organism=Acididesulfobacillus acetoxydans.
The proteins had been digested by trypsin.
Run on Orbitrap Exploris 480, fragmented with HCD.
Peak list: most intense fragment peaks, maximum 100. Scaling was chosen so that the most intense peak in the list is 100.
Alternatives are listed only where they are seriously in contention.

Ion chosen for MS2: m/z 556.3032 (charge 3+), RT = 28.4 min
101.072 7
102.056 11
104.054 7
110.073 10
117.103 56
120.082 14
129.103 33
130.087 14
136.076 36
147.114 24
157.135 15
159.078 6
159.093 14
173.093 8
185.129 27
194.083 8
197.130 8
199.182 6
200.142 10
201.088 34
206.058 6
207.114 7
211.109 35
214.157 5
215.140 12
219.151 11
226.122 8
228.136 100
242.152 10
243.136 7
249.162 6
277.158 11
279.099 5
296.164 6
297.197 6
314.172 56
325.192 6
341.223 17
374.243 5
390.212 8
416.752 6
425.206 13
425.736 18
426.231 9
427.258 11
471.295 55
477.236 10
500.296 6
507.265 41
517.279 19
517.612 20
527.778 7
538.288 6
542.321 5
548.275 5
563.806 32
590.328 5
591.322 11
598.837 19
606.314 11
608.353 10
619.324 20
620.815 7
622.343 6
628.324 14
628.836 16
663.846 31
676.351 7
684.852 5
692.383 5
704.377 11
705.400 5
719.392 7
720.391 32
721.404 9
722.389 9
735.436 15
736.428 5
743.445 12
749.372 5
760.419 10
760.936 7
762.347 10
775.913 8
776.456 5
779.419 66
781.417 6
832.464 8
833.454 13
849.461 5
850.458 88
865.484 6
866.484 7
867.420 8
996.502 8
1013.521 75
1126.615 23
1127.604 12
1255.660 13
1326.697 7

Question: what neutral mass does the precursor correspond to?
M = (m/z − 1.00728) × 3 = 1665.888 Da.

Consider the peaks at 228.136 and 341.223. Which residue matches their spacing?
Gap of 113.087 observed, consistent with residue mass 113.084 for leucine or isoleucine (L/I).

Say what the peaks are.
147.11 y1
374.24 y4
471.30 y5
608.35 y6
722.39 y7
779.42 y8
390.21 y8^2
850.46 y9
425.74 y9^2
1013.52 y10
507.27 y10^2
1126.62 y11
563.81 y11^2
1255.66 y12
628.32 y12^2
1326.70 y13
663.85 y13^2
720.39 y14^2
228.14 b2
341.22 b3
129.10 y1-18
130.09 y1-17
591.32 y6-17
296.16 y6-17^2
996.50 y10-17
619.32 y12-18^2
775.91 y15-17^2
211.11 b2-17
200.14 a2
157.14 int(LA-28)
173.09 int(AE-28)
185.13 int(LA)
201.09 int(AE)
214.16 int(QL-28)
215.14 int(EL-28)
226.12 int(PAG)
242.15 int(QL)
243.14 int(EL)
249.16 int(LY-28)
277.16 int(LY)
314.17 int(LAE)
427.26 int(LAEL)
477.24 int(AELY)
101.07 imm(Q)
102.06 imm(E)
110.07 imm(H)
136.08 imm(Y)

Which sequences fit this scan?
VQLAELYAGNHPAGVK (near certain, 99%)

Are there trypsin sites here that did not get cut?
It has none.